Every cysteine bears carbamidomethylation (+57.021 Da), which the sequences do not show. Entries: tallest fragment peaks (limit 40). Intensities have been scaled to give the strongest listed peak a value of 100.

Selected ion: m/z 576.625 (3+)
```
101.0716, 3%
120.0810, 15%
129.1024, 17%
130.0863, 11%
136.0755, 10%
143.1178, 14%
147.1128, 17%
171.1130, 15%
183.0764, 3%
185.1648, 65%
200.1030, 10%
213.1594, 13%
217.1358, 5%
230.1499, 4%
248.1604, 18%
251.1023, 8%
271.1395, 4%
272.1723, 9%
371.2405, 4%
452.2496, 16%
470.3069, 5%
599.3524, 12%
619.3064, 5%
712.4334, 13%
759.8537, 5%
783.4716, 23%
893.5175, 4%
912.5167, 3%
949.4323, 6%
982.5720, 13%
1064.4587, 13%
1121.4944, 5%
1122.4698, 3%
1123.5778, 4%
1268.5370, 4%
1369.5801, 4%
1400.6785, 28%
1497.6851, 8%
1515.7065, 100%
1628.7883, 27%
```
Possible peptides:
#1 VIDYNGERTLDGFTK, probability 99%
Formula: C76H118N20O26; Theoretical neutral mass: 1726.8526 Da; Explained intensity: 66%; Organism: Danio rerio; Measured neutral mass: 1726.853 Da; Order not fixed by the main ion series: G6-D11, G12-F13
Marked peaks: {"Imm-F": 120.08, "y1-H2O": 129.10, "y1-NH3": 130.09, "Imm-Y": 136.08, "y1": 147.11, "a2": 185.16, "b2": 213.16, "y2-H2O": 230.15, "y2": 248.16, "RTL internal": 371.24, "y4": 452.25, "y11^2": 619.31, "y10": 1123.58, "y12": 1400.68, "y13-H2O": 1497.69, "y13": 1515.71, "y14": 1628.79}

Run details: Organism of origin: Danio rerio. Conditions of this sample: material: larval heads. Proteolysis was carried out with trypsin. Spectrometer: Q Exactive. Charge deconvolution was applied to those fragments whose charge was readable.